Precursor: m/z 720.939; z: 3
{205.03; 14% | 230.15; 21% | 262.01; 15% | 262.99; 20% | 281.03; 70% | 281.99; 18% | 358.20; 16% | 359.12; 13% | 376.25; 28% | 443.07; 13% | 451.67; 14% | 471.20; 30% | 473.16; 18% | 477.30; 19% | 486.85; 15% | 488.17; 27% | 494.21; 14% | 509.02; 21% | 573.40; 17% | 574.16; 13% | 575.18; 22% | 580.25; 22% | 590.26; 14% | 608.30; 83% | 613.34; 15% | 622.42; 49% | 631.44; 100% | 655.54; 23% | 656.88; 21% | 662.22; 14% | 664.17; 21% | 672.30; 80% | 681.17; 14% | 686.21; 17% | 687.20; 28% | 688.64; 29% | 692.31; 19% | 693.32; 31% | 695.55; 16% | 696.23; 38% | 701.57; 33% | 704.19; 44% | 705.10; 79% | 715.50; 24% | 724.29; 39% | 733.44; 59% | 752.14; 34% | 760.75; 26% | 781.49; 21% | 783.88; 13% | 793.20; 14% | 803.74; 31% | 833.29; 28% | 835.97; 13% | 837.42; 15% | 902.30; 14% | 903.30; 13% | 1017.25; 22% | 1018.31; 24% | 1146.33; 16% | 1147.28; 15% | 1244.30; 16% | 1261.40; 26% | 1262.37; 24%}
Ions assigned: y2 at 281.03 | b2 at 488.17 | b3 at 575.18 | b4 at 704.19 | b5 at 833.29 | b8 at 1244.30 | b8^2 at 622.42 | y2-18 at 262.99 | y5-18 at 580.25 | b4-18 at 686.21 | b6-98 at 902.30 | b7-98 at 1017.25 | b8-98 at 1146.33 | b9-98 at 1261.40 | b9-98^2 at 631.44 | b10-98^2 at 705.10 | b11-98^2 at 733.44 | parent-98^3 at 688.64 | b9-98 iso1 at 1262.37
Suggested sequence: [+229.1629]-EESEES[+79.9663]DEDM[+15.9949]GFGLFD
Reliability: confident
Mods: a TMT 6/10/11-plex tag on the N-terminus, phosphorylation on S6 and oxidation on M10
Calculated monoisotopic mass: 2159.7969 Da
Share of listed intensity explained: 40%
Bond coverage: 6 of 15
Order not fixed by the main ion series: E1-E2, S6-E8, D9-L14, F15-D16

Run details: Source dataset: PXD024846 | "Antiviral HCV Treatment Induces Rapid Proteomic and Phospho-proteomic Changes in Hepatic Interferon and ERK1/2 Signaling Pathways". The biological material was derived from Homo sapiens. Sample details: material: liver biopsy; clinical group: chronic hepatitis C virus infection; treatment: before and after direct-acting antiviral therapy mixed in TMT plex. Spectra were acquired on Orbitrap Fusion. Expect fragment mass errors of up to 0.5 m/z.